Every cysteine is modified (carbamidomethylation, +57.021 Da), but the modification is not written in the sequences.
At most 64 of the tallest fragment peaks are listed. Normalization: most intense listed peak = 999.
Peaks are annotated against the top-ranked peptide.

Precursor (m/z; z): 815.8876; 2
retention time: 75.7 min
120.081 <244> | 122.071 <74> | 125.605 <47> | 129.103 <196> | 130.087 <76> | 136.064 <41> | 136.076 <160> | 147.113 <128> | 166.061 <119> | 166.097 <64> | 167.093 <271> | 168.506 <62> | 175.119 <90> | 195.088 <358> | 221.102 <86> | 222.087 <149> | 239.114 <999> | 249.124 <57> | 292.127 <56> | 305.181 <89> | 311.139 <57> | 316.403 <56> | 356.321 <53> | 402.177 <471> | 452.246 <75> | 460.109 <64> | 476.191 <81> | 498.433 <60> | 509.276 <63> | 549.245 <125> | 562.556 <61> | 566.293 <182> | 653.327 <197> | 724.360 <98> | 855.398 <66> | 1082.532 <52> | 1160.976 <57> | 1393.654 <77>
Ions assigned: y1 +K at 147.113 | y3 +GT at 305.181 | y4 +F at 452.246 | y5 +G at 509.276 | y6 +G at 566.293 | y7 +S at 653.327 | y8 +A at 724.360 | y9 +M at 855.398 | y11 +IN at 1082.532 | b2 +TH at 239.114 | b3 +Y at 402.177 | b4 +F at 549.245 | y1-H2O at 129.103 | y1-NH3 at 130.087 | b2-H2O at 221.102 | int YF at 311.139 | immonium F at 120.081 | immonium Y at 136.076
Candidates:
  THYFINMASGGFGTK | 0.99
Modified residues: none | Chemical formula: C74H107N19O21S | Theoretical neutral mass: 1629.7610 Da | Precursor error: -0.2 ppm | Backbone bonds with an ion: 11 of 14 | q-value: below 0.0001 | Protein: Probable lipid kinase YegS-like (PMI1591, B4EYA5) | Protein's organism: Proteus mirabilis | Residues whose order the peaks leave open: T1-H2, I5-N6, G13-T14

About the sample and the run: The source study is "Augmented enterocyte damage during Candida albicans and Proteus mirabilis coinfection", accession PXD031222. Species in the dataset: Candida albicans and Proteus mirabilis HI4320. Pellets were bead-beaten in SDS lysis buffer; supernatants were concentrated on C4 SPE. Proteins were reduced, alkylated, acetone-precipitated and digested with trypsin/LysC. Nano-LC on a 50 cm C18 column, positive ESI, Q Exactive HF data-dependent Top15 HCD, label-free. Proteolysis was carried out with trypsin. Instrument of acquisition: Q Exactive HF.